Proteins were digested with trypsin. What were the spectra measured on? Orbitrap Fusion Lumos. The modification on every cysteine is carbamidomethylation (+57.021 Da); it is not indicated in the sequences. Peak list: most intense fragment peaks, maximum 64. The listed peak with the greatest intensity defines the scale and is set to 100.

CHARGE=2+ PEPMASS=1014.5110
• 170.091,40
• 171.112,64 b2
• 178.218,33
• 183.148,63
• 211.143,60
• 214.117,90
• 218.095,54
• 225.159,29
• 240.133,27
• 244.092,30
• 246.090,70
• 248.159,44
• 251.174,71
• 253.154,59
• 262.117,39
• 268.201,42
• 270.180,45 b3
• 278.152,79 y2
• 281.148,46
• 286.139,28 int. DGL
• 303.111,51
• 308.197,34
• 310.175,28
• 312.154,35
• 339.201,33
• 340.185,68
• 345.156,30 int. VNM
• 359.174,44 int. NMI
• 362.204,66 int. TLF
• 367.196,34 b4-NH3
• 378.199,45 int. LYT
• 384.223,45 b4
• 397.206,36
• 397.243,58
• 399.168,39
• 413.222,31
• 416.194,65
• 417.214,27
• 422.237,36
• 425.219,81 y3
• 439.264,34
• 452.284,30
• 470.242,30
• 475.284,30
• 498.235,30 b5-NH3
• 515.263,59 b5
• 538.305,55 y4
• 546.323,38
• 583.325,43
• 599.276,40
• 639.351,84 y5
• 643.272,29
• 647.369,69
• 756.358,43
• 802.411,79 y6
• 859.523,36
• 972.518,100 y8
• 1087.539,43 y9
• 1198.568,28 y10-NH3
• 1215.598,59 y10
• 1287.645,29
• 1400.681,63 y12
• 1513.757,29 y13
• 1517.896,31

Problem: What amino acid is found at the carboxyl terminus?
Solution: K (lysine).

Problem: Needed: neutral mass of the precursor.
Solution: Taking the proton mass 1.00728 off the m/z and then multiplying by 2 gives 2027.007 Da.

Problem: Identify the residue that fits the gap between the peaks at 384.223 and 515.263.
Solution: The two peaks differ by 131.040; this matches methionine (M), residue mass 131.040.

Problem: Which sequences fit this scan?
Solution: GLVNMINAQDGLYTLFMK
Probability correct: 99%